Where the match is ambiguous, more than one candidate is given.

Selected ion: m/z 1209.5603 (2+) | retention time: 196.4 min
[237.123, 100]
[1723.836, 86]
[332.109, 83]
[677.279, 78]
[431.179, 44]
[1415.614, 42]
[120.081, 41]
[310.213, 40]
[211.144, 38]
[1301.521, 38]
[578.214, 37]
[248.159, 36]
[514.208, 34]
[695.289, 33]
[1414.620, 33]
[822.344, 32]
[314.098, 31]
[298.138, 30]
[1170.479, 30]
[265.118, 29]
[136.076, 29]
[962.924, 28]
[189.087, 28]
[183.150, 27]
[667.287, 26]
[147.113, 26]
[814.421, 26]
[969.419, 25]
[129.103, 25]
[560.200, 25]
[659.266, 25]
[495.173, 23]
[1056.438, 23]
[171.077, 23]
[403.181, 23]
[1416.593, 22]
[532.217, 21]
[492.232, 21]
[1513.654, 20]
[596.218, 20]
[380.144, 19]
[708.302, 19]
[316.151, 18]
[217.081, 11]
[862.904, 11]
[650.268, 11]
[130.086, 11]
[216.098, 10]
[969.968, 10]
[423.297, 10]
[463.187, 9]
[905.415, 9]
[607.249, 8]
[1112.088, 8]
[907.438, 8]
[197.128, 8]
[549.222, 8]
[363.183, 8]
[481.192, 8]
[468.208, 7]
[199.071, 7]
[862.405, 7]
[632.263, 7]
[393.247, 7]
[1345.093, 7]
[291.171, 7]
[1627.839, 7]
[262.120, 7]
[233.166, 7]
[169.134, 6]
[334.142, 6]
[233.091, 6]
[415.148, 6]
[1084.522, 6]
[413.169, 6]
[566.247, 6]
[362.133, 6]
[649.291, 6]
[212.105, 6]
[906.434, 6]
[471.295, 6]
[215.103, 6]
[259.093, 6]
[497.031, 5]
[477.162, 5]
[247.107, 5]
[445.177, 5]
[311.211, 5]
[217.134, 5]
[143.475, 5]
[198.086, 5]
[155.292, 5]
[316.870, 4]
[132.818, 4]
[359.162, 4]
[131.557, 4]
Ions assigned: 120.081 imm F; 129.103 y1-H2O; 130.086 y1-NH3; 136.076 imm Y; 147.113 y1; 169.134 internal-VP-CO; 183.150 internal-PL-CO; 189.087 internal-N(deam)T-CO; 197.128 internal-VP; 198.086 internal-NT-H2O; 199.071 internal-N(deam)T-H2O; 211.144 internal-PL; 215.103 internal-DV; 216.098 internal-NT; 217.081 internal-N(deam)T; 237.123 a2; 247.107 b2-H2O; 248.159 y2; 262.120 internal-FN; 265.118 b2; 298.138 internal-TDV-H2O; 310.213 internal-VPL; 314.098 internal-N(deam)TD-H2O; 316.151 internal-TDV; 332.109 internal-N(deam)TD; 362.133 b3-H2O; 363.183 y3; 380.144 b3; 423.297 internal-PLVL; 431.179 internal-N(deam)TDV; 463.187 b4-H2O; 481.192 b4; 492.232 y4; 495.173 internal-YN(deam)TD; 578.214 b5-H2O; 596.218 b5; 607.249 y5; 667.287 a6; 677.279 b6-H2O; 695.289 b6; 708.302 y6; 822.344 y7; 862.405 y15²⁺; 862.904 y15²⁺ iso1; 905.415 b8; 969.419 y8; 1056.438 y9; 1170.479 y10; 1301.521 y11; 1414.620 y12; 1415.614 y12 iso1; 1513.654 y13; 1723.836 y15
Assignment: TYN(deam)TDVPLVLMNSFNTDEDTK
How sure: 99%
Mass error: +4.8 ppm; Explained intensity: 76%; Source protein: UTP--glucose-1-phosphate uridylyltransferase (UGP2, Q16851); Species: Homo sapiens

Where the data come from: organism=Homo sapiens. The sample: method: Q Exactive, LC-MS/MS. The enzyme used for digestion was trypsin. The fragmentation method was HCD.